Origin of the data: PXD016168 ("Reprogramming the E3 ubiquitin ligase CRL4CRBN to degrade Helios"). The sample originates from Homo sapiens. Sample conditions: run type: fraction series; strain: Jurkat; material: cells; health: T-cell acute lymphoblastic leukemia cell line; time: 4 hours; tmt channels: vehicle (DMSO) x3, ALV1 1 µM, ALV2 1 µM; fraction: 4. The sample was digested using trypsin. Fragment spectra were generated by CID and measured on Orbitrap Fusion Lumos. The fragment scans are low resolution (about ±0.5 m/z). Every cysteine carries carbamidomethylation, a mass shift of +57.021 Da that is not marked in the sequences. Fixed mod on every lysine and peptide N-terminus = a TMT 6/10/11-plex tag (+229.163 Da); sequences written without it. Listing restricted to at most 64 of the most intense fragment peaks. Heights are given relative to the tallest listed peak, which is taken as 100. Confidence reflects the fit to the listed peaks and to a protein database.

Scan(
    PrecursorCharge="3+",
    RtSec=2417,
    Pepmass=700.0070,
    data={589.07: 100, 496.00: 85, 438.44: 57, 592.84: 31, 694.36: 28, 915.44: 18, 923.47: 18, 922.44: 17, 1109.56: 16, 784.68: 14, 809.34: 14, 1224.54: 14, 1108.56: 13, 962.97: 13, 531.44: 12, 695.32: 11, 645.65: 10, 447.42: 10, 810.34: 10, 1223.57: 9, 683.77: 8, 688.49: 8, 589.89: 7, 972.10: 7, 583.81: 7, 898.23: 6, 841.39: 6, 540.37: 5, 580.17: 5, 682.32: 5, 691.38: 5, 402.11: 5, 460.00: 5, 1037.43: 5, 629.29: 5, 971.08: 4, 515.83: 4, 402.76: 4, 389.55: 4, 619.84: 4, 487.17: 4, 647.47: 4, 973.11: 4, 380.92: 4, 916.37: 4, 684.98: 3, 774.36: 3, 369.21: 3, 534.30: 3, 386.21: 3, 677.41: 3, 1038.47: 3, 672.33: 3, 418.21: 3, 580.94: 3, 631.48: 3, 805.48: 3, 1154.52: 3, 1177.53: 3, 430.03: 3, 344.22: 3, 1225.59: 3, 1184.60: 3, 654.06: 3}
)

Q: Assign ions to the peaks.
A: 589.07 is b8(2+), 496.00 is b6(2+), 438.44 is b5(2+), 694.36 is y5, 922.44 is y7, 784.68 is b11(2+), 809.34 is y6, 1108.56 is y9, 531.44 is b7(2+) or y4, 695.32 is y5 iso1, 645.65 is b9(2+), 1223.57 is y10, 1037.43 is y8, 386.21 is b1, 1038.47 is y8 iso1, 418.21 is y3

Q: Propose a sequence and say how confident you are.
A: {"RPYNDDADIDYINER": "99%"}